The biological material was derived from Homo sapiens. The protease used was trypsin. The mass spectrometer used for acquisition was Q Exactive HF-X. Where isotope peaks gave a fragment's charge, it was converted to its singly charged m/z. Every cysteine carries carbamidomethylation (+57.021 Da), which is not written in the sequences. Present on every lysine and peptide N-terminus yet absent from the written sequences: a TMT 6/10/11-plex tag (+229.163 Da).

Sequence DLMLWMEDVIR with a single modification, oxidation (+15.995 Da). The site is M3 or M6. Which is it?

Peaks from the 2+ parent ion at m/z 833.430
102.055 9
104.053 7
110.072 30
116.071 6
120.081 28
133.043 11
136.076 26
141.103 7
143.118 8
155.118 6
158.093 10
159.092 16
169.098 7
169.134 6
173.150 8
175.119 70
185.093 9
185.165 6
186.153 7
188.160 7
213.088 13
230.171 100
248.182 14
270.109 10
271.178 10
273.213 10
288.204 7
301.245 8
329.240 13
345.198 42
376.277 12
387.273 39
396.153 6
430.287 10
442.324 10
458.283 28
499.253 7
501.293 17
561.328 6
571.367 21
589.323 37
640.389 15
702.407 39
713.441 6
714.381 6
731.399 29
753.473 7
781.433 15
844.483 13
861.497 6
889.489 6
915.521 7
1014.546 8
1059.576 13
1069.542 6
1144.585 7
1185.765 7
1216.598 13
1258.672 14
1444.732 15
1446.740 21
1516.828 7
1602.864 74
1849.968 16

Fits M6, not M3: b3 at 589.323 and b4 at 702.407. M6 carries the modification: DLMLWM(+15.99)EDVIR.

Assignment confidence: 99%
Peaks accounted for:
  175.119 y1
  288.204 y2
  387.273 y3
  345.198 b1
  458.283 b2
  589.323 b3
  702.407 b4
  158.093 y1-NH3
  271.178 y2-NH3
  714.381 y6-CH4SO
  1144.585 y9-CH4SO
  430.287 a2
  561.328 a3
  102.055 immonium E
  104.053 immonium M
  159.092 immonium W
  230.171 tag ion